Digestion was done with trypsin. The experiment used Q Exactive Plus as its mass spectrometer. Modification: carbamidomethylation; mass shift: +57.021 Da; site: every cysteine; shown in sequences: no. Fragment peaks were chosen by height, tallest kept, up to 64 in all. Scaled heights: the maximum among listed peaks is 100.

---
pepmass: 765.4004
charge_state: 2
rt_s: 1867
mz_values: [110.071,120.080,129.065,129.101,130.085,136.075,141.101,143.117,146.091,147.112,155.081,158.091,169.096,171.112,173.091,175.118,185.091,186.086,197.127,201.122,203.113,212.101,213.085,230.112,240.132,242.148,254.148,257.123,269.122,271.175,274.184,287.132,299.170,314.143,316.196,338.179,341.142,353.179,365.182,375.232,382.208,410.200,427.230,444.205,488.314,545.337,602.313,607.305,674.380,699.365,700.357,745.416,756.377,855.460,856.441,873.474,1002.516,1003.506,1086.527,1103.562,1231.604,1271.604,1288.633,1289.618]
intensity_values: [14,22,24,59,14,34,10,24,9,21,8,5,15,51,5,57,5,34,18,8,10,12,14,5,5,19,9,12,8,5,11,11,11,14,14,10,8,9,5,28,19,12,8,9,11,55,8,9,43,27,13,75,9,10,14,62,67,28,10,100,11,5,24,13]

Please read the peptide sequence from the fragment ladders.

The precursor's neutral mass is 1528.786 Da, given m/z 765.4004 and charge 2+.

We read the y series from the C-terminus, starting from water plus a proton (19.018):
y1 175.118: +156.100 = R
y2 274.184: +99.066 = V
y3 375.232: +101.048 = T
y4 488.314: +113.082 = L/I
y5 545.337: +57.023 = G
y6 674.380: +129.043 = E
y7 745.416: +71.036 = A
y8 873.474: +128.058 = Q
y9 1002.516: +129.042 = E
y10 1103.562: +101.046 = T
y12 1288.633: +185.071 = a gap, perhaps A + N, or G + Q
Difference between MH+ and the last y ion: 241.16 = a gap, perhaps K + L/I, or L/I + Q

b ladder from the N-terminus, baseline proton = 1.007:
b2 171.112: +170.105 = a gap, perhaps A + V, or G + L/I
b3 242.148: +71.036 = A
b4 299.170: +57.022 = G
b5 427.230: +128.060 = Q

So far the sequence reads [170.105]AGQTEQAEGLTVR, with masses in place of the unread parts. Any L could be I.

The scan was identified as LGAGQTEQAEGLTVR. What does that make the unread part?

170.105: LG, 170.106 by calculation
The peptide's calculated mass is 1528.785 Da.

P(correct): 99%
Peak labels:
y1	175.118
y2	274.184
y3	375.232
y4	488.314
y5	545.337
y6	674.380
y7	745.416
y8	873.474
y9	1002.516
y10	1103.562
y12	1288.633
b2	171.112
b3	242.148
b4	299.170
b5	427.230
y1-NH3	158.091
y8-H2O	855.460
y8-NH3	856.441
y10-NH3	1086.527
y11-H2O 2+	607.305
y12-NH3	1271.604
b5-NH3	410.200
a2	143.117
a4	271.175
internal GA	129.065
internal GQ	186.086
internal TV	201.122
internal QT-H2O	212.101
internal QT	230.112
internal AGQ	257.123
internal GQT-H2O	269.122
internal GQT	287.132
internal GAGQ	314.143